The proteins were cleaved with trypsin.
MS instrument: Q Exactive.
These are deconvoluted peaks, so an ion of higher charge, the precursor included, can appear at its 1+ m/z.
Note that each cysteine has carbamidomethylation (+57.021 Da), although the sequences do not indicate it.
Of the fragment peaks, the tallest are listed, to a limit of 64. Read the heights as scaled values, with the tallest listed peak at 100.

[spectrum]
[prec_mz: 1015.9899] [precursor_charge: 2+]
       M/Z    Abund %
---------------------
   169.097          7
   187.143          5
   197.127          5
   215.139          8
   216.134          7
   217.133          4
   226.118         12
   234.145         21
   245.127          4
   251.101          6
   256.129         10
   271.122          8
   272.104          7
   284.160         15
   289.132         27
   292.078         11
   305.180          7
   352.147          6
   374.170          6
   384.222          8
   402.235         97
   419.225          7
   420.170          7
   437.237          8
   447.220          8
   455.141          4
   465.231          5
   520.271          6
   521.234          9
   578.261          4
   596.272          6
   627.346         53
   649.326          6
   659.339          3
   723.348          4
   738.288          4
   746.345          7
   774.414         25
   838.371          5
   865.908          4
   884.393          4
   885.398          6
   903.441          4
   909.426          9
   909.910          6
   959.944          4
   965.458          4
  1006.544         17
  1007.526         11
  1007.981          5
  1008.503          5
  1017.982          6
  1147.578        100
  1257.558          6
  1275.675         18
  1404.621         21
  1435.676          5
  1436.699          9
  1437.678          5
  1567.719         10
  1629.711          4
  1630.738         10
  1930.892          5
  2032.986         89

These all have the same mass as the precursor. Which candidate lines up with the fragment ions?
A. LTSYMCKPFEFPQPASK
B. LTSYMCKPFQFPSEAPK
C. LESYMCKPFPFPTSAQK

A, i.e. LTSYMCKPFEFPQPASK.

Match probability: 99%
Annotation: {"y10+": 1147.578, "y4+": 402.235, "y6+": 627.346, "internal CK": 289.132, "y7+": 774.414, "y2+": 234.145, "b11+": 1404.621, "y11+": 1275.675, "b3-H2O+": 284.160, "internal PQ": 226.118, "internal MC": 292.078, "internal PAS": 256.129, "internal PFEF": 521.234, "a4+": 437.237, "b2+": 215.139, "b4-H2O+": 447.220, "y4-H2O+": 384.222, "internal PA": 169.097, "internal MCK": 420.170, "y2-H2O+": 216.134, "internal PFEFPQ": 746.345, "y3+": 305.180, "b5+": 596.272, "internal SY": 251.101, "internal PFE": 374.170, "internal TSY": 352.147, "b10+": 1257.558, "y12+": 1435.676, "a2+": 187.143, "b2-H2O+": 197.127, "b4+": 465.231, "internal PF-CO": 217.133, "y8+": 903.441, "internal PF": 245.127, "b13+": 1629.711, "b6-H2O+": 738.288, "b5-H2O+": 578.261, "b7+": 884.393, "internal YMC": 455.141}